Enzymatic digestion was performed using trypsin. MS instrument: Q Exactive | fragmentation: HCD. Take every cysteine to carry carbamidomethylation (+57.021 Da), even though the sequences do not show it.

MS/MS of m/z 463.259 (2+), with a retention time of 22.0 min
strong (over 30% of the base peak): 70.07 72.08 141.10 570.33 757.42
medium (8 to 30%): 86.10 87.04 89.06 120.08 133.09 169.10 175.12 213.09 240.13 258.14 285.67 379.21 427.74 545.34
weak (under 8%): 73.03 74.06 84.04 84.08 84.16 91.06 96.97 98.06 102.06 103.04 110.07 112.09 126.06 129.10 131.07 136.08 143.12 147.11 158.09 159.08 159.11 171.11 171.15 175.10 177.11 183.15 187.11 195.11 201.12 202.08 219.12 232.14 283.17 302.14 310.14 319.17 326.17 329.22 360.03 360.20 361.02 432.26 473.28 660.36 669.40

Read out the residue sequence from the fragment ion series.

The precursor m/z of 463.259 at charge 2+ translates to a neutral mass of 924.503 Da.

y ions, from the C-terminus, starting at water plus a proton (19.018):
y1 175.12: +156.10 = R
y2 232.14: +57.02 = G
y3 319.17: +87.03 = S
y4 432.26: +113.09 = L/I
y5 545.34: +113.08 = L/I
y6 660.36: +115.02 = D
y7 757.42: +97.06 = P
End of the y ladder to MH+: 168.09 = a gap consistent with A + P

What the steps support is [168.09]PDLLSGR; they leave the rest open. I and L are not distinguished.

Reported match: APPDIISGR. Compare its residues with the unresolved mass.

168.09: AP, 168.090 by calculation
Whole peptide: calculated 924.503 Da, measured 924.503.

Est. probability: 99%
Peaks accounted for:
m/z 175.12: y1 +R
m/z 232.14: y2 +G
m/z 319.17: y3 +S
m/z 432.26: y4 +I
m/z 545.34: y5 +I
m/z 660.36: y6 +D
m/z 757.42: y7 +P
m/z 379.21: y7(2+)
m/z 427.74: y8(2+) +P
m/z 169.10: b2 +AP
m/z 158.09: y1-NH3
m/z 302.14: y3-NH3
m/z 141.10: a2
m/z 195.11: PP internal
m/z 201.12: IS internal
m/z 213.09: PD internal
m/z 310.14: PPD internal
m/z 326.17: PDI internal
m/z 70.07: immonium P
m/z 86.10: immonium L/I
m/z 112.09: immonium R-NH3
Likely co-fragmented peptide: ASVVPLGAGR (2+, m/z 463.77): b2 159.08, b3 258.14, y4 360.20, y5 473.28, y6 570.33, y7 669.40